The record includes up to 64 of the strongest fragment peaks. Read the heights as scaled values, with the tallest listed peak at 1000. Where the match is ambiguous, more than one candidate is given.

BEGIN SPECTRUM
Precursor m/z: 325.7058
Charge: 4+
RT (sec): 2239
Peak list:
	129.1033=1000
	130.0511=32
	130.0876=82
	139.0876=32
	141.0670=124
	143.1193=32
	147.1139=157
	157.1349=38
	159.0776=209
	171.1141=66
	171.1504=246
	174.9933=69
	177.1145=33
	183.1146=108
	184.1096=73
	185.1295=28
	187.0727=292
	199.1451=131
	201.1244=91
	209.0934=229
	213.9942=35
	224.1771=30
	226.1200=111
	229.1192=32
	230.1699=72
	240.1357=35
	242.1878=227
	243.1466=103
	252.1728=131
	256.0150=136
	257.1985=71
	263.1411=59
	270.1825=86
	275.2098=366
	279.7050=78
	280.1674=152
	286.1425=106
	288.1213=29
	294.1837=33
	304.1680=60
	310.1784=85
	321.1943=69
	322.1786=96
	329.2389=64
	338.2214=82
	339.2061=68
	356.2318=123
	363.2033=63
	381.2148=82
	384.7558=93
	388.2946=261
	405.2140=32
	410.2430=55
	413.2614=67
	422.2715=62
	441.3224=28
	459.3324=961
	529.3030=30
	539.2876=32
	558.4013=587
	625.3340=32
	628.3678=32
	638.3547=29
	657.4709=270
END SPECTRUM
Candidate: NKLTGEVVALKK
Probability: 0.99
Modifications: none
Chemical formula: C58H106N16O17
Backbone bonds with an ion: 9 of 11
Source protein: Cyclin-dependent kinase 2 (CDK2, P24941)
Location: 23-34
Taxon: Homo sapiens
Fragment ions:
y1-H2O: 129.1033
y1-NH3: 130.0876
int. TG-H2O: 141.0670
int. VA-CO: 143.1193
y1: 147.1139
int. AL-CO: 157.1349
int. TG: 159.0776
int. VA: 171.1141
int. VV-CO: 171.1504
int. AL: 185.1295
int. GE: 187.0727
int. VV: 199.1451
int. EV-CO: 201.1244
b2-NH3: 226.1200
int. EV: 229.1192
y4^2+: 230.1699
int. KL: 242.1878
b2: 243.1466
y2-H2O: 257.1985
int. VVA: 270.1825
y2: 275.2098
y5^2+: 279.7050
int. GEV: 286.1425
int. TGE: 288.1213
b6^2+: 322.1786
y6^2+: 329.2389
b3-H2O: 338.2214
b3-NH3: 339.2061
b3: 356.2318
y7-H2O^2+: 384.7558
y3: 388.2946
y8^2+: 422.2715
y4-H2O: 441.3224
y4: 459.3324
y5: 558.4013
b6-H2O: 625.3340
y6: 657.4709

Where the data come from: The sample is from Homo sapiens. Proteins were proteolysed with trypsin. Fragmentation used: HCD.